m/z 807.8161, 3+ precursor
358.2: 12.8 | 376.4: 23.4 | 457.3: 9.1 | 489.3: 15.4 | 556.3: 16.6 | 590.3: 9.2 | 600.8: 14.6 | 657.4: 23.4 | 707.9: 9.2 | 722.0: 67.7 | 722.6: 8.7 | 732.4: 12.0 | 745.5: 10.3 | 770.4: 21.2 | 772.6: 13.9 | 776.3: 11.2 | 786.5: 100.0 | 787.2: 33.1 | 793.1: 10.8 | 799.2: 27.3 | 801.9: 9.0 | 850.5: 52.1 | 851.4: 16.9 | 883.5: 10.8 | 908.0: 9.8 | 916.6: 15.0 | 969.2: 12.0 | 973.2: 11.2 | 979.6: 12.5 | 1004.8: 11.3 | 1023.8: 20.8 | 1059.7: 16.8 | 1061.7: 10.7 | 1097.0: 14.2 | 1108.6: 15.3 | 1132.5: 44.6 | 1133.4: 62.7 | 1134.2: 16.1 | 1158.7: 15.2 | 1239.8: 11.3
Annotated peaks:
  376.4 y1 +K[TMT6plex]
  590.3 y3 +LT
  850.5 y5 +PY
  979.6 y6 +E
  1108.6 y7 +E
  969.2 y12++
  1004.8 y13++ +A
  707.9 y14+++ +L
  600.8 b7++
  657.4 b8++ +L
  722.0 b9++ +E
  786.5 b10++ +E
  916.6 b12++ +PY
  973.2 b13++ +L
  1023.8 b14++ +T
  358.2 y1-H2O
  457.3 a3
  801.9 prec-H2O+++
  851.4 y5 M+1
Matches:
#1 [TMT6plex]-ALALMNK[TMT6plex]LEEPYLTK[TMT6plex] (confidence 99%)
PTMs: a TMT 6/10/11-plex tag on the N-terminus, a TMT 6/10/11-plex tag on K7 and a TMT 6/10/11-plex tag on K15
Formula: C103[13C]12H192N21[15N]3O29S
Error: -2.3 ppm
Bond coverage: 10 of 14
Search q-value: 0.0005
Protein match: Complement C3 (C3, P01026)
Species: Rattus norvegicus

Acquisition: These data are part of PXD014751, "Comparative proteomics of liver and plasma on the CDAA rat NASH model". Source organism: Rattus norvegicus. Recorded for this sample: strain: Han Wistar (RjHan:WI); time: 12 weeks on diet; diet: CDAA and CSAA animals mixed in one TMT plex. The sample was digested using trypsin. Setup: Orbitrap Fusion Lumos, CID. Fragment masses are of low resolution, good to about 0.5 m/z.